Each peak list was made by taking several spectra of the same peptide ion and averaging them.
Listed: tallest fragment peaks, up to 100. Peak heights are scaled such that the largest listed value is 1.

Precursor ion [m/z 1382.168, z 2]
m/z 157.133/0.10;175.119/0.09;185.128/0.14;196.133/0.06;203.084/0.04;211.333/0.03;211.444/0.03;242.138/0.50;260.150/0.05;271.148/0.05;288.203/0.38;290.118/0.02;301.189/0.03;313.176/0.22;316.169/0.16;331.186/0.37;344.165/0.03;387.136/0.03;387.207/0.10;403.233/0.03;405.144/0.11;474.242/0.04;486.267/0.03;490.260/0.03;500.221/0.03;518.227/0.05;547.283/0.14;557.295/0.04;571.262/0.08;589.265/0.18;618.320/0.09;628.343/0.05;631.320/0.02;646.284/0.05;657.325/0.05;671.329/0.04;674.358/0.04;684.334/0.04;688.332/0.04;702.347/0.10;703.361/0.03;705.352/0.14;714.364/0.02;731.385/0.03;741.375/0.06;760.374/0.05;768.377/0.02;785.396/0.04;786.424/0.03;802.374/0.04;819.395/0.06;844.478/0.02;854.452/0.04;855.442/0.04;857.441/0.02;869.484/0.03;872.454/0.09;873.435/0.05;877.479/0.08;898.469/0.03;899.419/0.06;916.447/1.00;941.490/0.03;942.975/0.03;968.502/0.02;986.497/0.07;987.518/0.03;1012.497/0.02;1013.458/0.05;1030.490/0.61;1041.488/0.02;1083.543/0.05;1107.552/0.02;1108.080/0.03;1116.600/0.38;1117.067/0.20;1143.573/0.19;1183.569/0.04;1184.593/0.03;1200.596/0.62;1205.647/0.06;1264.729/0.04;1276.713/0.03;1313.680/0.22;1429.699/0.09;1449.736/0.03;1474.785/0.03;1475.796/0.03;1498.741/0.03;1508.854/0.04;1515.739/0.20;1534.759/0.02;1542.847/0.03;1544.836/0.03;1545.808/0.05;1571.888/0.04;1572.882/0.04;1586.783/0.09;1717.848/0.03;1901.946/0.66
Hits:
* SM(+15.99)SPAVEKAIM(+15.99)ASDLGLNPNSAGSDIR - 95%
PTMs: oxidation on M2 and oxidation on M11 | Elemental formula: C113H191N33O43S2 | Calculated monoisotopic mass: 2762.3215 Da | Taxon: Escherichia coli | Order taken from the database: S1-V6, E7-M11, S13-D14, L17-N18
Peak assignments:
m/z 157.133: internal AI-CO
m/z 175.119: y1+
m/z 185.128: internal AI
m/z 288.203: y2+
m/z 403.233: y3+
m/z 490.260: y4+
m/z 547.283: y5+
m/z 589.265: b6+
m/z 618.320: y6+
m/z 705.352: y7+
m/z 802.374: y8-NH3+
m/z 819.395: y8+
m/z 916.447: y9+
m/z 1143.573: y11+
m/z 1183.569: y12-NH3+
m/z 1184.593: b12-CH4SO+
m/z 1200.596: y12+
m/z 1313.680: y13+
m/z 1515.739: y15+
m/z 1586.783: y16+

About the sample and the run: The biological source of the sample is Escherichia coli. The experiment used HCD for fragmentation.